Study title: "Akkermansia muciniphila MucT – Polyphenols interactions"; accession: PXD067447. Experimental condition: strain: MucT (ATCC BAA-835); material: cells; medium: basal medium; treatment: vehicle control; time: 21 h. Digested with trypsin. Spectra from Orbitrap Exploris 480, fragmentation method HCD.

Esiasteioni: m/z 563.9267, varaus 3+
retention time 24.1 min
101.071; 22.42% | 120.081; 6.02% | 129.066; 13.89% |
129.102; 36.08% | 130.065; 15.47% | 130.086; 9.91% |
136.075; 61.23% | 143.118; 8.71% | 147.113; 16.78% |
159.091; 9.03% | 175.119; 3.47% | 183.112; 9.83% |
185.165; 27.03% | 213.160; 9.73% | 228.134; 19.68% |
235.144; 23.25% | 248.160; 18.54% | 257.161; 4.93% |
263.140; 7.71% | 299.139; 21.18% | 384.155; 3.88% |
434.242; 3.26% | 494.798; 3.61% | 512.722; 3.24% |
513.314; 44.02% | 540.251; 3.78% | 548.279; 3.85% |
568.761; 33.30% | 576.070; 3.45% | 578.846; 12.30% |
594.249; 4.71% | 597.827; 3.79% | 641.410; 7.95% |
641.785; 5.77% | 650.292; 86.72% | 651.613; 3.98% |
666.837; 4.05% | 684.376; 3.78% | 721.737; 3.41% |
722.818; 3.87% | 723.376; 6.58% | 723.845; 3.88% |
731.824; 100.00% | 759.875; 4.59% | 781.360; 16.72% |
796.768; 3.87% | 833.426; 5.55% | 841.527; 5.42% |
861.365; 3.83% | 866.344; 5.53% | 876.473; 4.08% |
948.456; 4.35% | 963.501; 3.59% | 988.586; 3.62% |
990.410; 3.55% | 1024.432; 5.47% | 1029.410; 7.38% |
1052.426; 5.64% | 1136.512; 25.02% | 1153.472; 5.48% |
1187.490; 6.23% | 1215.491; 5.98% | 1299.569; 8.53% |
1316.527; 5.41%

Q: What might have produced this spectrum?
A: GAVYYGMDRENWTK (secure)

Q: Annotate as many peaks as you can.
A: y1 at 147.113, y2 at 248.160, y3 at 434.242, y4 at 548.279, y6 at 833.426, y7 at 948.456, y8 2+ at 540.251, y9 at 1136.512, y9 2+ at 568.761, y10 at 1299.569, y10 2+ at 650.292, y11 2+ at 731.824, y12 2+ at 781.360, b2 at 129.066, b3 at 228.134, y1-H2O at 129.102, y1-NH3 at 130.086, y10-NH3 2+ at 641.785, y11-H2O 2+ at 722.818, a2 at 101.071, int(VY-CO) at 235.144, int(VY) at 263.140, int(YYG) at 384.155, imm(Y) at 136.075, imm(W) at 159.091
Further peaks fit a co-eluting peptide: LVLTSHLGRPKNEPDPAFSLKPVAAR (5+, m/z 563.52): y1 at 175.119, b2 at 213.160, y5 at 513.314, y6 at 641.410, y8 at 841.527, y9 at 988.586